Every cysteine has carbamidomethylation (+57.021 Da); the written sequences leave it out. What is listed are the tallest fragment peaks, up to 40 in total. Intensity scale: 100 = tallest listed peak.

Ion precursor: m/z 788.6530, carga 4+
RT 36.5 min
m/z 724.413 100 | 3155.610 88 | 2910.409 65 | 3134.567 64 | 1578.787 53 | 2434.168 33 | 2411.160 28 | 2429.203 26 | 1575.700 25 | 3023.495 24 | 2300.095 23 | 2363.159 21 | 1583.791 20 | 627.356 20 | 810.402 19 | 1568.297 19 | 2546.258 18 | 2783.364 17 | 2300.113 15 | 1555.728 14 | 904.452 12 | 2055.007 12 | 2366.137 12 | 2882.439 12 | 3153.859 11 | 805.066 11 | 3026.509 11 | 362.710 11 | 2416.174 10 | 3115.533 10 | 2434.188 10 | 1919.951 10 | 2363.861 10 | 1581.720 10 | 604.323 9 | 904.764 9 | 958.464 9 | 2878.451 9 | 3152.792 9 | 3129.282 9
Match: KIEAYIAEGEKAQHELDEMNKPGAVQPR
Confidence: fairly confident
Modifications: none
Elemental formula: C136H219N39O45S
Theoretical neutral mass: 3150.5768 Da
Cleavages seen: 11 of 27
Observed mass: 3150.583 Da
Order not fixed by the main ion series: E3-I6, E8-K11, A12-H14, E15-L16, D17-E18, M19-N20, G23-R28
Assigned peaks:
m/z 724.413 100 (y7+) | 3155.610 88 (unassigned) | 2910.409 65 (y26+) | 3134.567 64 (unassigned) | 1578.787 53 (unassigned) | 2434.168 33 (unassigned) | 2411.160 28 (b21-NH3+) | 2429.203 26 (unassigned) | 1575.700 25 (unassigned) | 3023.495 24 (y27+) | 2300.095 23 (b20+) | 2363.159 21 (y21+) | 1583.791 20 (y14+) | 627.356 20 (y6+) | 810.402 19 (unassigned) | 1568.297 19 (unassigned) | 2546.258 18 (unassigned) | 2783.364 17 (unassigned) | 2300.113 15 (unassigned) | 1555.728 14 (unassigned) | 904.452 12 (unassigned) | 2055.007 12 (b18+) | 2366.137 12 (unassigned) | 2882.439 12 (unassigned) | 3153.859 11 (unassigned) | 805.066 11 (unassigned) | 3026.509 11 (unassigned) | 362.710 11 (y7++) | 2416.174 10 (y22-H2O+) | 3115.533 10 (unassigned) | 2434.188 10 (y22+) | 1919.951 10 (y17+) | 2363.861 10 (unassigned) | 1581.720 10 (unassigned) | 604.323 9 (b16+++) | 904.764 9 (unassigned) | 958.464 9 (unassigned) | 2878.451 9 (unassigned) | 3152.792 9 (unassigned) | 3129.282 9 (unassigned)

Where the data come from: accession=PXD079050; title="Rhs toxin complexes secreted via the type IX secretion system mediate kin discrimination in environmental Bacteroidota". Organism of origin: Chryseobacterium nematophagum. Experimental condition: material: culture supernatant (secreted proteins); time: overnight culture; extract: TCA precipitation. The peptides come from proteins digested with trypsin. The peptides were measured on timsTOF HT.